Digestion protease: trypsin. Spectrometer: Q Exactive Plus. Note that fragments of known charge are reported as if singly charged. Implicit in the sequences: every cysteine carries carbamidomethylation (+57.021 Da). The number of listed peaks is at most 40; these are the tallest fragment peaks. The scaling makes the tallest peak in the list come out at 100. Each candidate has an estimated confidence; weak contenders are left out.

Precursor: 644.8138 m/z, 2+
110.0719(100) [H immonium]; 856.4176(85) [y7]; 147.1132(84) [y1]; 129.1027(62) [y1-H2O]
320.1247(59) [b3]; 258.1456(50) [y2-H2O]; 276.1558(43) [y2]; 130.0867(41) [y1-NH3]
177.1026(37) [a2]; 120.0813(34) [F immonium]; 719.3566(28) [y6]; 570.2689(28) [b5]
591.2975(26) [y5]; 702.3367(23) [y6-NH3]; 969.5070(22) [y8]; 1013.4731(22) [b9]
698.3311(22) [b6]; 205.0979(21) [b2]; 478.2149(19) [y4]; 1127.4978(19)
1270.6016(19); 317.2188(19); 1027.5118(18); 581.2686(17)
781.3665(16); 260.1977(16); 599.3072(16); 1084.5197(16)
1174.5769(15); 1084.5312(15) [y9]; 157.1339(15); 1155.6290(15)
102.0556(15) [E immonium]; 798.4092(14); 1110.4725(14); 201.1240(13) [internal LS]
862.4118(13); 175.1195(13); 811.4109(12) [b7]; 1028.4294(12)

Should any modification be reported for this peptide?
No, none.

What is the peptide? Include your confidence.
GFDIHQLSDEK
Match probability: 99%
Close rivals: n/a

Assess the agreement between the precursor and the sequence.
The theoretical value, m/z 644.8120, yields a relative error of +2.7 ppm.

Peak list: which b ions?
b2, b3, b5, b6, b7 and b9.

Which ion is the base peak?
Ion: H immonium. m/z: 110.0719. Corresponds to the immonium ion of histidine.